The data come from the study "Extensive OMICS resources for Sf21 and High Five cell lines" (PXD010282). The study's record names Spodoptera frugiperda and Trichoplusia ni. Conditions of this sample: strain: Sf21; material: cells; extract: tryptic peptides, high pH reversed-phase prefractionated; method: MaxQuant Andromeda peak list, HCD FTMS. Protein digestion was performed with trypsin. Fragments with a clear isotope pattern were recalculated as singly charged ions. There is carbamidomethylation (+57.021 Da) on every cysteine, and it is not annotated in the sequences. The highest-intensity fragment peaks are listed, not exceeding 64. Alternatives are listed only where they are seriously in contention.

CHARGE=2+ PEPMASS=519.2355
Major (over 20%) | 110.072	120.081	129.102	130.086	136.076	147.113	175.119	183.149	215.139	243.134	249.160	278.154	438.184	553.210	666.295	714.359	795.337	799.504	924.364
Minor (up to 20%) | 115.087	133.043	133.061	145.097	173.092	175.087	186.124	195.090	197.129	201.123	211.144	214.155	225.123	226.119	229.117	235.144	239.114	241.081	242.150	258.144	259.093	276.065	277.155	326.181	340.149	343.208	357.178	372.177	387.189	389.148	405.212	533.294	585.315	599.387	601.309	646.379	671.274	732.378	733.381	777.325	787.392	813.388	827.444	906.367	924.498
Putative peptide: IEEIDCMK
P(correct): 99%
Molecular formula: C42H72N10O16S2; Theoretical neutral mass: 1036.4569 Da; Precursor error: -0.5 ppm; Backbone bonds with an ion: 6 of 7; Order not shown by the fragments: I1-E2
Peak assignments: 129.102 -> y(1)-H2O, 130.086 -> y(1)-NH3, 133.043 -> immonium C(cam), 147.113 -> y(1), 215.139 -> a(2), 225.123 -> b(2)-H2O, 243.134 -> b(2), 278.154 -> y(2), 372.177 -> b(3), 389.148 -> int IDC, 438.184 -> y(3), 553.210 -> y(4), 666.295 -> y(5), 777.325 -> y(6)-H2O, 795.337 -> y(6), 906.367 -> y(7)-H2O